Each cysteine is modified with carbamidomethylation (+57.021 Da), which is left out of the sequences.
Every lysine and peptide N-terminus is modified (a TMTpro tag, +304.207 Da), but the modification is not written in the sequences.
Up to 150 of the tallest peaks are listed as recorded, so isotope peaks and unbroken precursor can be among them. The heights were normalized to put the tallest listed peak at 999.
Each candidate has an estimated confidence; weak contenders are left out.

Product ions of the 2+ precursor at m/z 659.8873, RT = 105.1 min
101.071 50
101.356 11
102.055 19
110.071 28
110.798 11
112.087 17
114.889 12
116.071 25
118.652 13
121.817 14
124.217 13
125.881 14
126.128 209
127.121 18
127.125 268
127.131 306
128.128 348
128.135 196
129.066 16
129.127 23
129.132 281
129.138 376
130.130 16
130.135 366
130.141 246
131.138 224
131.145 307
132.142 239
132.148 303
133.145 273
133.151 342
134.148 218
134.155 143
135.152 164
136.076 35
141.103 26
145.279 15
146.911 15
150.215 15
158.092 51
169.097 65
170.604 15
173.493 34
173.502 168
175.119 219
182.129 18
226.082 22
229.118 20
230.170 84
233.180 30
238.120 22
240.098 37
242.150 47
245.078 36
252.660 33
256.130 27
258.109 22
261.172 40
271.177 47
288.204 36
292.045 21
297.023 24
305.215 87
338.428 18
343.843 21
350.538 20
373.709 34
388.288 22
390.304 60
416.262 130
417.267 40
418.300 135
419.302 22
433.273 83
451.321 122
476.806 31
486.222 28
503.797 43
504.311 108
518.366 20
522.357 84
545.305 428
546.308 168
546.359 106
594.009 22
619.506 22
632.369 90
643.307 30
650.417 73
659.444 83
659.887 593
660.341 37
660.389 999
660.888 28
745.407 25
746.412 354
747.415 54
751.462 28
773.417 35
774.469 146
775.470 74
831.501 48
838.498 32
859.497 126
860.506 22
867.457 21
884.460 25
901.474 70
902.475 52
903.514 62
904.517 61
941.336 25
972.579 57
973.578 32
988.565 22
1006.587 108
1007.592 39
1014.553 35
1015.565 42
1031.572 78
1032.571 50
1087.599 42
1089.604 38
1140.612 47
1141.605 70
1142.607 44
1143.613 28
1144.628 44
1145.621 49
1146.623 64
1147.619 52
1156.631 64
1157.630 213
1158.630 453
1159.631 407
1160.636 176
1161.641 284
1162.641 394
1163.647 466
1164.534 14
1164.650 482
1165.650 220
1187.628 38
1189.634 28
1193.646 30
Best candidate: LQIDEQLR (confidence 99%)
Molecular formula: C51[13C]7H100N14[15N]2O18
Error: +1.8 ppm
Share of listed intensity explained: 50%
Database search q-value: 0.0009
Neutral mass: 1317.760 Da
Peak identities: 101.07 imm. Q, 102.06 imm. E, 112.09 imm. R-NH3, 126.13 reporter ion, 127.12 reporter ion, 127.13 reporter ion, 127.13 reporter ion, 128.13 reporter ion, 128.14 reporter ion, 129.13 reporter ion, 129.13 reporter ion, 129.14 reporter ion, 130.13 reporter ion, 130.14 reporter ion, 130.14 reporter ion, 131.14 reporter ion, 131.15 reporter ion, 132.14 reporter ion, 132.15 reporter ion, 133.15 reporter ion, 133.15 reporter ion, 134.15 reporter ion, 134.16 reporter ion, 135.15 reporter ion, 158.09 y1-NH3, 175.12 y1, 271.18 y2-NH3, 288.20 y2, 305.22 whole tag, 390.30 a1, 416.26 y3, 417.27 y3 iso1, 418.30 b1, 419.30 b1 iso1, 486.22 internal-QIDE, 518.37 a2, 545.31 y4, 546.31 y4 iso1, 546.36 b2, 643.31 y5-NH3, 659.89 p++, 773.42 y6, 774.47 b4, 775.47 b4 iso1, 901.47 y7, 902.48 y7 iso1, 903.51 b5, 904.52 b5 iso1, 1014.55 b6-NH3, 1015.57 b6-NH3 iso1, 1031.57 b6, 1032.57 b6 iso1

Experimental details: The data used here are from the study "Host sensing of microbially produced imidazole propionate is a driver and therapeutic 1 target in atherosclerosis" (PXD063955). The sample comes from Mus musculus. The study tests whether the microbial metabolite imidazole propionate (ImP) drives atherosclerosis through the imidazoline-1 receptor in myeloid cells. Mouse bone marrow-derived macrophages and embryonic fibroblasts were treated in vitro with or without ImP (10 µM), with or without the receptor antagonist AGN192403, for 3 h, then analysed by proteomics and phosphoproteomics. The proteins had been digested by trypsin. Spectra from Orbitrap Fusion, fragmentation method HCD.